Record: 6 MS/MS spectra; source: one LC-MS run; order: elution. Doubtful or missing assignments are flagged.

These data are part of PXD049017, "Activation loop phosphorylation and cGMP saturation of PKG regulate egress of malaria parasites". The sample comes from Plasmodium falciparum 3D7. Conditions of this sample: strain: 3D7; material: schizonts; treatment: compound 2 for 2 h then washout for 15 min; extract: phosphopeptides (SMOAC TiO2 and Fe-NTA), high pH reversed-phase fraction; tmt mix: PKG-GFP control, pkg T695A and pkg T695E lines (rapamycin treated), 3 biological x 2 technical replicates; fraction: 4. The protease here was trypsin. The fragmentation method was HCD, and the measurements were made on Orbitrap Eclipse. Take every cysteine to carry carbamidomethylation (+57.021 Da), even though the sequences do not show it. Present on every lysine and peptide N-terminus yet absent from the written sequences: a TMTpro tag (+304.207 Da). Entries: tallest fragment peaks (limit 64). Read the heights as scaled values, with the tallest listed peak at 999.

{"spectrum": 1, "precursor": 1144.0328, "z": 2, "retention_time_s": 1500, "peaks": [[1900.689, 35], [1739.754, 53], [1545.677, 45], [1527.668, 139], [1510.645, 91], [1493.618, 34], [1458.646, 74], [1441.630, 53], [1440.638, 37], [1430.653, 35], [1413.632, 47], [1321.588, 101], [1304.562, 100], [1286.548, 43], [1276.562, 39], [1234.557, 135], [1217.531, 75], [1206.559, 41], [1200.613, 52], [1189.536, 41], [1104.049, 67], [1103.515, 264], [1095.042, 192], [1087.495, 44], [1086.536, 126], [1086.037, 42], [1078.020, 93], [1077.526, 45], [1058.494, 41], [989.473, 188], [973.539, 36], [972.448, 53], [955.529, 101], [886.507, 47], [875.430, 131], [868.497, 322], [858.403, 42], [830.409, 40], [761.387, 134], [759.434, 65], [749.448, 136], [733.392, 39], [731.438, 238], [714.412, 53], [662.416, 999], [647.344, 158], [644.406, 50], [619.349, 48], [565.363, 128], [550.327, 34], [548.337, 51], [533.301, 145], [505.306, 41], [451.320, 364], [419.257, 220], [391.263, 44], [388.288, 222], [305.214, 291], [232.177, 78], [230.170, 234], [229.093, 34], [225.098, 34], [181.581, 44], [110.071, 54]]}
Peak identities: 451.320 -> y1; 565.363 -> y2; 662.416 -> y3; 419.257 -> b1; 533.301 -> b2; 647.344 -> b3; 761.387 -> b4; 875.430 -> b5; 989.473 -> b6; 1103.515 -> b7; 1234.557 -> b8; 1321.588 -> b9; 1458.646 -> b10; 548.337 -> y2-NH3; 644.406 -> y3-H2O; 731.438 -> y4-H3PO4; 868.497 -> y5-H3PO4; 955.529 -> y6-H3PO4; 1200.613 -> y8-H3PO4; 858.403 -> b5-NH3; 972.448 -> b6-NH3; 1217.531 -> b8-NH3; 1304.562 -> b9-NH3; 1440.638 -> b10-H2O; 1441.630 -> b10-NH3; 1527.668 -> b11-H3PO4; 391.263 -> a1; 505.306 -> a2; 619.349 -> a3; 733.392 -> a4; 1206.559 -> a8; 1430.653 -> a10; 1095.042 -> p-H3PO4^2; 225.098 -> int(SH); 229.093 -> int(NN); 110.071 -> imm(H); 305.214 -> intact tag
Assignment: NNNNNNNMSHS(+79.97)PNK
Confidence in the match: very high, 99%
Modified residues: phosphorylation on S11
Calculated mass: 2286.0458 Da
Precursor mass error: +2.3 ppm
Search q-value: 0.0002

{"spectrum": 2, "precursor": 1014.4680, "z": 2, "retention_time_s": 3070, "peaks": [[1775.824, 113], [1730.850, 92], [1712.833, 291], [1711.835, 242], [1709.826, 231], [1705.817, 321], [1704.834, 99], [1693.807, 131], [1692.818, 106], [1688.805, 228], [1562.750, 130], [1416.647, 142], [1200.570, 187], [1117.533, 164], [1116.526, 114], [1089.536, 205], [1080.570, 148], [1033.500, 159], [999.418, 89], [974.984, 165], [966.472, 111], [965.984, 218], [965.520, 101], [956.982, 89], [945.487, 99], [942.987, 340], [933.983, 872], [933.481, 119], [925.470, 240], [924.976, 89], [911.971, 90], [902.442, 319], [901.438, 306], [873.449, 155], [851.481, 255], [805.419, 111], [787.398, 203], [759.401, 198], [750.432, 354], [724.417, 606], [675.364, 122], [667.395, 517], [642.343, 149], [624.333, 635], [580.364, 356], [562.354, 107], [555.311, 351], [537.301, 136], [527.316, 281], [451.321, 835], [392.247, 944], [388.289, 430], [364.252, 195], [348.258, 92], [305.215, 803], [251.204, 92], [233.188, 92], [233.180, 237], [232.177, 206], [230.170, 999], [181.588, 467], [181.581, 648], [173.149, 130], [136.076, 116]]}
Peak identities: 451.321 -> y1; 580.364 -> y2; 667.395 -> y3; 392.247 -> b1; 555.311 -> b2; 642.343 -> b3; 1033.500 -> b6; 562.354 -> y2-H2O; 750.432 -> y4-CH4SO; 537.301 -> b2-H2O; 624.333 -> b3-H2O; 787.398 -> b4-H2O; 901.438 -> b5-H2O; 1116.526 -> b7-H3PO4; 364.252 -> a1; 527.316 -> a2; 136.076 -> imm(Y); 305.215 -> intact tag; 902.442 -> b5-H2O 13C
Assignment: SYSYNNT(+79.97)M(+15.99)SEK
Confidence in the match: low, 60%
Next best: SYS(+79.97)YNNTM(+15.99)SEK, very low, 35%
Protein's organism: Plasmodium falciparum

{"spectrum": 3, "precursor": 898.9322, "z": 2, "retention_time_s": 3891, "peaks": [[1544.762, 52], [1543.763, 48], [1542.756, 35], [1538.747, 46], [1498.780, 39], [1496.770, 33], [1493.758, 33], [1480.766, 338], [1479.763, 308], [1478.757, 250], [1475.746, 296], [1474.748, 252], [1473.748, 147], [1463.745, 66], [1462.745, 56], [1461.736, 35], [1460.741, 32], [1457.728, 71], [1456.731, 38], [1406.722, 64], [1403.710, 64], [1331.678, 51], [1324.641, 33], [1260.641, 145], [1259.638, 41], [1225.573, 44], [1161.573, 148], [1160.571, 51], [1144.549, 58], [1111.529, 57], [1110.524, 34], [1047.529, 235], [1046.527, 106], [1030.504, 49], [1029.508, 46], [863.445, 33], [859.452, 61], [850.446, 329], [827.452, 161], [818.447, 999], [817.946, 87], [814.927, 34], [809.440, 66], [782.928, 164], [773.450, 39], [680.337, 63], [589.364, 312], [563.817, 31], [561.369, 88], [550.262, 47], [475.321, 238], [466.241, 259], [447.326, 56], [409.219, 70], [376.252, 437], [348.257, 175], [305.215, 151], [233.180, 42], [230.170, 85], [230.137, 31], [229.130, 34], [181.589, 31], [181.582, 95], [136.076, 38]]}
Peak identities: 409.219 -> y3; 376.252 -> b1; 475.321 -> b2; 589.364 -> b3; 773.450 -> b5; 229.130 -> y2-NH3; 680.337 -> y6-CH4SO; 1110.524 -> y10-H3PO4; 1324.641 -> b10-CH4SO; 348.257 -> a1; 447.326 -> a2; 561.369 -> a3; 136.076 -> imm(Y); 305.215 -> intact tag
Assignment: AVNPSIS(+79.97)STM(+15.99)YRA
Confidence in the match: low, 45%
Next best: AVNPSISS(+79.97)TM(+15.99)YRA, very low, 30%; AVNPSISST(+79.97)M(+15.99)YRA, very low, 10%; anything else, very low, 15%
Protein's organism: Plasmodium falciparum

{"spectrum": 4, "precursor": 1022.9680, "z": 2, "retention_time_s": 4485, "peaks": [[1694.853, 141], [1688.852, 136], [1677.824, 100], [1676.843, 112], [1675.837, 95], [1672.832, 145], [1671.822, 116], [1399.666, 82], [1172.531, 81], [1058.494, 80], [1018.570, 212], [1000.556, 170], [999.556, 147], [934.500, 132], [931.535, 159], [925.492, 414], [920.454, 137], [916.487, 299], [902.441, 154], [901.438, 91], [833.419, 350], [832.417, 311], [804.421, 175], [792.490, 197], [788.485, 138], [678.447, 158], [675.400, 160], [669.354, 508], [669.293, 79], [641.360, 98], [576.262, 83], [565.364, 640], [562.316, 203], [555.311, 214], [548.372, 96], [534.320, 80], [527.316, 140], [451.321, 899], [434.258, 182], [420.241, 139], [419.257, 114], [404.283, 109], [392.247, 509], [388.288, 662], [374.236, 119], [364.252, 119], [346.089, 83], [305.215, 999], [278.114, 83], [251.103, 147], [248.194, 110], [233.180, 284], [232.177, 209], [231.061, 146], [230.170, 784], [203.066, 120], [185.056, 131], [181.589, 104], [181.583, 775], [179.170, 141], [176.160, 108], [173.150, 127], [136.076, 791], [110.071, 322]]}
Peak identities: 451.321 -> y1; 565.364 -> y2; 678.447 -> y3; 792.490 -> y4; 392.247 -> b1; 555.311 -> b2; 669.354 -> b3; 832.417 -> b4; 901.438 -> b5-H3PO4; 364.252 -> a1; 527.316 -> a2; 641.360 -> a3; 804.421 -> a4; 136.076 -> imm(Y); 305.215 -> intact tag
Assignment: SYNYS(+79.97)SS(+79.97)NINK
Confidence in the match: low, 40%
Next best: SYNYS(+79.97)S(+79.97)SNINK, low, 40%; SYNYSS(+79.97)S(+79.97)NINK, very low, 20%
Protein's organism: Plasmodium falciparum

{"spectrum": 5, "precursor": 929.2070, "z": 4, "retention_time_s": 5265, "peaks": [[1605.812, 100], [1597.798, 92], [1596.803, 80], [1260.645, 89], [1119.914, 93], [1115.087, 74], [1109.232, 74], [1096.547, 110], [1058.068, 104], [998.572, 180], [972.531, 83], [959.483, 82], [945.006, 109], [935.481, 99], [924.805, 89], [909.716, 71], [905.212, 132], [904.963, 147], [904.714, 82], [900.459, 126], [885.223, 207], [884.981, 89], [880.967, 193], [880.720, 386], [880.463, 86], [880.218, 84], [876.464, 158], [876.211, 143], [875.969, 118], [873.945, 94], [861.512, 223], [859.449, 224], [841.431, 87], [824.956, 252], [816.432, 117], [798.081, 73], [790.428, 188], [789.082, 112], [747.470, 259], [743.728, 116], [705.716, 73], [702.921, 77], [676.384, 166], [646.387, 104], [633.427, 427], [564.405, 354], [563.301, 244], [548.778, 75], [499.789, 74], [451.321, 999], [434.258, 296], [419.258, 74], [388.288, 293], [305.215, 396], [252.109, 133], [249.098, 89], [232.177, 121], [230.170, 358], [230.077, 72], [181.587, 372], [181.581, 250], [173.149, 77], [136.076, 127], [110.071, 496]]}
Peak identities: 451.321 -> y1; 564.405 -> y2; 959.483 -> y5; 1096.547 -> y6; 548.778 -> y6^2; 434.258 -> b1; 563.301 -> b2; 676.384 -> b3; 790.428 -> b4; 816.432 -> b8^2; 873.945 -> b9^2; 633.427 -> y3-H3PO4; 747.470 -> y4-H3PO4; 861.512 -> y5-H3PO4; 998.572 -> y6-H3PO4; 499.789 -> y6-H3PO4^2; 935.481 -> y13-H3PO4^2; 859.449 -> b5-H3PO4; 972.531 -> b6-H3PO4; 702.921 -> b7-H3PO4^2; 824.956 -> b9-H3PO4^2; 1058.068 -> b13-H3PO4^2; 1115.087 -> b14-H3PO4^2; 1260.645 -> b16-H3PO4^2; 904.714 -> p-H3PO4^4; 230.077 -> int(DN); 252.109 -> int(HN); 110.071 -> imm(H); 136.076 -> imm(Y); 305.215 -> intact tag; 904.963 -> p-H3PO4^4 13C; 905.212 -> p-H3PO4^4 13C2
Assignment: EEINS(+79.97)IKEDTHLDNYQHNNS(+79.97)IK
Confidence in the match: very high, 99%
Modified residues: phosphorylation on S5 and phosphorylation on S20
Calculated mass: 3712.7957 Da
Precursor mass error: +0.9 ppm
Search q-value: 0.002
Protein's organism: Plasmodium falciparum

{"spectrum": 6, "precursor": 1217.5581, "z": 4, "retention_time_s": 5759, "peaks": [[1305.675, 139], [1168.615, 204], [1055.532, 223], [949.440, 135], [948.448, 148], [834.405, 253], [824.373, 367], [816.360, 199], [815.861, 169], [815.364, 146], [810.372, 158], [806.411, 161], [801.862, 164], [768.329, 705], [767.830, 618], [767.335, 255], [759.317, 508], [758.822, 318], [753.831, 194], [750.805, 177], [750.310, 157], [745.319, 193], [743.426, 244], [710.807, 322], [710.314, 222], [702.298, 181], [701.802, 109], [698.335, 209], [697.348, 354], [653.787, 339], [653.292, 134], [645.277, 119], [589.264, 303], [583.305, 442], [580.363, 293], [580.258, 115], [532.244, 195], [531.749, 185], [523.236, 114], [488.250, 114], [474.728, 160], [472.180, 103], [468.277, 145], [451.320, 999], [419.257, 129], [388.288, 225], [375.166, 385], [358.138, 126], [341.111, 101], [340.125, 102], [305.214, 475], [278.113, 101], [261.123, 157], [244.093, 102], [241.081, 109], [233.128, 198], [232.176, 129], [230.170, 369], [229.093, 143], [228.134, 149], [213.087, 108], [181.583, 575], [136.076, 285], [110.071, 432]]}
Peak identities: 451.320 -> y1; 580.363 -> y2; 743.426 -> y3; 468.277 -> b1; 583.305 -> b2; 697.348 -> b3; 834.405 -> b4; 948.448 -> b5; 474.728 -> b5^2; 531.749 -> b6^2; 653.292 -> b8^2; 710.314 -> b9^2; 767.335 -> b10^2; 1055.532 -> y6-H3PO4; 1168.615 -> y7-H3PO4; 1305.675 -> y8-H3PO4; 523.236 -> b6-NH3^2; 580.258 -> b7-NH3^2; 701.802 -> b9-NH3^2; 758.822 -> b10-NH3^2; 815.364 -> b11-NH3^2; 806.411 -> a4; 340.125 -> int(NNE-H2O); 358.138 -> int(NNE); 375.166 -> int(NPY); 472.180 -> int(NNNE); 488.250 -> int(INPY); 110.071 -> imm(H); 136.076 -> imm(Y); 305.214 -> intact tag; 702.298 -> b9-NH3^2 13C; 759.317 -> b10-NH3^2 13C; 815.861 -> b11-NH3^2 13C; 816.360 -> b11-NH3^2 13C2
Assignment: YDNHNNNENNLINPYNLEQNNQTFNQHIS(+79.97)NEYEK
Confidence in the match: high, 90%
Modified residues: phosphorylation on S29
Calculated mass: 4866.2193 Da
Precursor mass error: -3.3 ppm
Protein's organism: Plasmodium falciparum